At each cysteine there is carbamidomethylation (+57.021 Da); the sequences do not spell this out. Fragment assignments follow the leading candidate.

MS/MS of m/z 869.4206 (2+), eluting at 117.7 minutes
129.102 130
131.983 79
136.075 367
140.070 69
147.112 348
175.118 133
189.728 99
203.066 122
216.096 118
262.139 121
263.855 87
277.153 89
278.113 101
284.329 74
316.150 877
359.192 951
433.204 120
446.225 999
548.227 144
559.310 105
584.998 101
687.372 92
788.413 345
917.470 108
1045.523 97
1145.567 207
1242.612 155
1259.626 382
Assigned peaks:
ion	m/z
y1	147.112
y2	262.139
y3	359.192
y4	446.225
y5	559.310
y6	687.372
y7	788.413
y10	1145.567
y11	1259.626
b2	203.066
b3	316.150
y1-H2O	129.102
y11-NH3	1242.612
int NT	216.096
int LY	277.153
int YN	278.113
immonium Y	136.075
Sequence: SDLYNTQQTQISPDK
Confidence: 99%
Mods: none
Elemental formula: C73H116N20O29
Calculated monoisotopic mass: 1736.8217 Da
Cleavages seen: 11 of 14
Protein: Centromere/kinetochore protein zw10 homolog (TRIADDRAFT_51689, B3RKI1)
Measured neutral mass: 1736.827 Da

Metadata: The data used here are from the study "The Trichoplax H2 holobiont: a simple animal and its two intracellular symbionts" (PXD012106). The biological source of the sample is Trichoplax sp. H2. Experimental condition: material: whole animals. Proteolytic enzyme: trypsin. MS instrument: Q Exactive | fragmentation: HCD.